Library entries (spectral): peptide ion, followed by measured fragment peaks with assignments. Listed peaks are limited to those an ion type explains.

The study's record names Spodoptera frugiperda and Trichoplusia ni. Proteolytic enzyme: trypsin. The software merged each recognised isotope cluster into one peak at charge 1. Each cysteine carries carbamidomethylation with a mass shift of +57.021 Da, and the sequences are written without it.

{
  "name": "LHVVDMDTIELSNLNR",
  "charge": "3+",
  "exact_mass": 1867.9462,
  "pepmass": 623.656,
  "data": [[110.0716, 29, "Imm-H"], [158.0924, 26, "y1-NH3"], [175.1190, 29, "y1"], [187.1441, 30, "int(TI-CO)"], [215.1389, 28, "int(TI)"], [217.0818, 17, "int(DT)"], [251.1514, 69, "b2"], [272.1360, 14, "y2-NH3"], [289.1620, 18, "y2"], [330.1655, 22, "int(DTI)"], [350.2191, 62, "b3"], [402.2462, 16, "y3"], [449.2863, 15, "b4"], [516.2900, 32, "y4"], [564.3149, 26, "b5"], [603.3210, 100, "y5"], [695.3533, 20, "b6"], [716.4044, 70, "y6"], [810.3822, 29, "b7"], [828.4254, 20, "y7-NH3"], [845.4470, 86, "y7"], [893.4174, 49, "b8-H2O"], [911.4291, 42, "b8"]]
}
Estimated confidence: confident